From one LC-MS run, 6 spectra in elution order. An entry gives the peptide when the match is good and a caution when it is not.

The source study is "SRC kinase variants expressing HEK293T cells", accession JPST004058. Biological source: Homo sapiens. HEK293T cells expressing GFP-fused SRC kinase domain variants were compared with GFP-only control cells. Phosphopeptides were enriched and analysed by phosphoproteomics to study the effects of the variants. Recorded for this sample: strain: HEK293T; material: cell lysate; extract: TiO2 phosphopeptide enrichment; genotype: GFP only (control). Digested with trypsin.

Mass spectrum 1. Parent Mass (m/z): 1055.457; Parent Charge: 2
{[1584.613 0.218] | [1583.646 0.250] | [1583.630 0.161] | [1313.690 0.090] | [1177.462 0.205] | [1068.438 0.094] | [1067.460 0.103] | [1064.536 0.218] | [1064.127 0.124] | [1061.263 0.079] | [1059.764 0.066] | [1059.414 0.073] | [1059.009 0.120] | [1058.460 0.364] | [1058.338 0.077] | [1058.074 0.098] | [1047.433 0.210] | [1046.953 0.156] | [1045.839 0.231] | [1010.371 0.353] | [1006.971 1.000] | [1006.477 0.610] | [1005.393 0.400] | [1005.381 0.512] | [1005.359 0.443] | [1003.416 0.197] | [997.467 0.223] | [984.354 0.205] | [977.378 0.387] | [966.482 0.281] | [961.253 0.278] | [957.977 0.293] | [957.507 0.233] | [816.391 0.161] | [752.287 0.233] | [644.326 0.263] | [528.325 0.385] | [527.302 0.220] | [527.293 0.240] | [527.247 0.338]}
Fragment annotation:
ion	m/z
y5	527.29
y10	1177.46
b7	644.33
b15	1583.63
b6-H2O	527.25
precursor-H3PO4++	1006.48
precursor-NH3++	1046.95
precursor-H3PO4++ iso1	1006.97
Top candidate: ASVASEVSTTSS(ph)TS(ph)KPPTGR, probability 15%; ASVASEVSTTS(ph)STS(ph)KPPTGR, probability 10%; ASVASEVSTTSST(ph)S(ph)KPPTGR, probability 10%; ASVASEVSTTSS(ph)T(ph)SKPPTGR, probability 5%
Positional isomers that this scan does not fully resolve.
Observed mass: 2108.899 Da

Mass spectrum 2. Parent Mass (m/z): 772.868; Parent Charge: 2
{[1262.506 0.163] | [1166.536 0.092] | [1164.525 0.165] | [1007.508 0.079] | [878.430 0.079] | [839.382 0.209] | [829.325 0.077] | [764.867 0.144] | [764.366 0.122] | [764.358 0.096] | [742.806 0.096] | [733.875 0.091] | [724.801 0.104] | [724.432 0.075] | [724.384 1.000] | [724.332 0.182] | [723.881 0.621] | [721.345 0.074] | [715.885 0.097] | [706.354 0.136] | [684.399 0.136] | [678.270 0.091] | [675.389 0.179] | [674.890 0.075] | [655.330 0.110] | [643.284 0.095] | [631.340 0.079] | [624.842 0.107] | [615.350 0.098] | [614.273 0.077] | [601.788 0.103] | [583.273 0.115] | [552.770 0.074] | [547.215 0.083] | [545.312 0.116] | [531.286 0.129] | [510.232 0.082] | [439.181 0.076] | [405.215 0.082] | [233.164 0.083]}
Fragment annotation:
ion	m/z
y4	510.23
y6	706.35
y10++	614.27
b7	839.38
b10-H3PO4++	552.77
a2	233.16
precursor-H3PO4++	723.88
precursor-NH3++	764.36
precursor-H3PO4++ iso1	724.38
Top candidate: FIGS(ph)PRTPVS(ph)PVK, probability 55%; FIGSPRT(ph)PVS(ph)PVK, probability 35%
Positional isomers that this scan does not fully resolve.
Observed mass: 1543.721 Da

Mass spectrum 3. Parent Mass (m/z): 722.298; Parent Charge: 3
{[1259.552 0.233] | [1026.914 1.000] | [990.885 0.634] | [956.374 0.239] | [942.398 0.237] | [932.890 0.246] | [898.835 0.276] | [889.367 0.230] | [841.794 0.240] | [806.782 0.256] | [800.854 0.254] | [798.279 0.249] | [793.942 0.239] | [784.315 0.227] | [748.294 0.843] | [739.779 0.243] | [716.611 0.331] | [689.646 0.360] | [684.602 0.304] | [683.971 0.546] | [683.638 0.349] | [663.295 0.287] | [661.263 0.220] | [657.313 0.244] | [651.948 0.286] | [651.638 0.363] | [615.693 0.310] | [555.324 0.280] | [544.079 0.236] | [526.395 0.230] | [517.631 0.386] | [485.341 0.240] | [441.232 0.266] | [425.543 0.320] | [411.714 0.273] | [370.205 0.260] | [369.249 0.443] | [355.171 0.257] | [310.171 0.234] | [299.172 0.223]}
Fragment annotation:
ion	m/z
y6	784.32
y14++	841.79
y15++	898.84
y17++	990.89
y18+++	684.60
b4	369.25
y11-H3PO4	1259.55
precursor-H3PO4+++	689.65
precursor-NH3+++	716.61
ALN internal	299.17
Top candidate: IAALNAS(ph)STIEDDHEGS(ph)FK, probability 45%; IAALNASS(ph)TIEDDHEGS(ph)FK, probability 30%; IAALNASST(ph)IEDDHEGS(ph)FK, probability 5%
Positional isomers that this scan does not fully resolve.
Observed mass: 2163.872 Da

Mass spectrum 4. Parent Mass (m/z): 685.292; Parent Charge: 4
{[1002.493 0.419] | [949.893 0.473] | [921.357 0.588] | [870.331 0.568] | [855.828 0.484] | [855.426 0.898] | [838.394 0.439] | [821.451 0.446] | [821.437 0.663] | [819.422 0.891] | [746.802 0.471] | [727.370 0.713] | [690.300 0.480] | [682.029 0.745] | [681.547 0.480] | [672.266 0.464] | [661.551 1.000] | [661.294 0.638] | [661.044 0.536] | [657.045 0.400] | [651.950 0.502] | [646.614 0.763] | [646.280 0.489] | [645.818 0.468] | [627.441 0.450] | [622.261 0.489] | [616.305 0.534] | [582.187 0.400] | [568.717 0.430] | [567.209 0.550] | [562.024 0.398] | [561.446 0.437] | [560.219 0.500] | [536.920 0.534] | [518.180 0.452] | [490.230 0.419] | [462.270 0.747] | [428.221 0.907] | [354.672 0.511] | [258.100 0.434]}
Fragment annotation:
ion	m/z
y4	428.22
y7	727.37
y8	855.43
y9	1002.49
y8-NH3	838.39
Top candidate: RVNSNGKES(ph)PGSS(ph)EFFQEAVSHGK, probability 25%; RVNSNGKES(ph)PGS(ph)SEFFQEAVSHGK, probability 20%; RVNS(ph)NGKES(ph)PGSSEFFQEAVSHGK, probability 10%
Positional isomers that this scan does not fully resolve.
Observed mass: 2737.139 Da

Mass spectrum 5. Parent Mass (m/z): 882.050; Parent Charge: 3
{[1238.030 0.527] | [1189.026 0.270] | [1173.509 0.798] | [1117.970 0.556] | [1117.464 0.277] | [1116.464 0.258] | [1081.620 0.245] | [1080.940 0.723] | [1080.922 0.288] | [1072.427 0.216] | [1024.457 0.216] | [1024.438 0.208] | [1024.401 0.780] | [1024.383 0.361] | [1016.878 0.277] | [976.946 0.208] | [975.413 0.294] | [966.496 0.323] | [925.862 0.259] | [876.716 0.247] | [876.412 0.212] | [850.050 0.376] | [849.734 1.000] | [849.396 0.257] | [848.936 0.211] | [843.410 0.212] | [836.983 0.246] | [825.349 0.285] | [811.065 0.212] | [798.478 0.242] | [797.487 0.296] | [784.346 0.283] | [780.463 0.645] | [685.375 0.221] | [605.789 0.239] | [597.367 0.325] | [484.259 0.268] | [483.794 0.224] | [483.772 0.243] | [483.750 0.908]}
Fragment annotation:
ion	m/z
y7	685.38
y10	966.50
y10++	483.75
y12++	605.79
y19++	1024.40
y20++	1080.94
y21++	1116.46
y23+++	825.35
b6	597.37
b8	797.49
y19-H3PO4++	975.41
y20-NH3++	1072.43
precursor-H3PO4+++	849.40
Top candidate: VAELALSLS(ph)STS(ph)DDEPPSSVSHGAK, probability 20%; VAELALSLS(ph)S(ph)TSDDEPPSSVSHGAK, probability 15%; VAELALSLSS(ph)TS(ph)DDEPPSSVSHGAK, probability 15%; VAELALSLSS(ph)T(ph)SDDEPPSSVSHGAK, probability 10%
Positional isomers that this scan does not fully resolve.
Observed mass: 2643.128 Da

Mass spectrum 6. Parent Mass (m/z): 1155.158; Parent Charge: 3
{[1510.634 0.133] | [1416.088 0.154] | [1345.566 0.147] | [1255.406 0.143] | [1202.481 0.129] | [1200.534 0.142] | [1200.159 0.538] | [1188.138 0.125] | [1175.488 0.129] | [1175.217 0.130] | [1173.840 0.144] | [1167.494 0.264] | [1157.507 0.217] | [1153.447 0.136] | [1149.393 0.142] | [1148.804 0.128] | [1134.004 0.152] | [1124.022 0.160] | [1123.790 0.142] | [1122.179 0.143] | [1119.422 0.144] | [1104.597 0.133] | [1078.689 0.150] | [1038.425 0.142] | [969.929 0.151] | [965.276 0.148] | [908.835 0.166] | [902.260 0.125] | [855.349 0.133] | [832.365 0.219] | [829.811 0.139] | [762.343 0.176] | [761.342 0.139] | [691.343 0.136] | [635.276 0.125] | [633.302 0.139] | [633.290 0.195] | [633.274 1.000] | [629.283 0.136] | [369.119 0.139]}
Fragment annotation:
ion	m/z
y5	633.27
y7	832.37
y11++	629.28
y25++	1345.57
Top candidate: TNSEQVDEDADVDTAMAALDDQPAEAQPPS(ph)PR, probability 60%
Observed mass: 3462.452 Da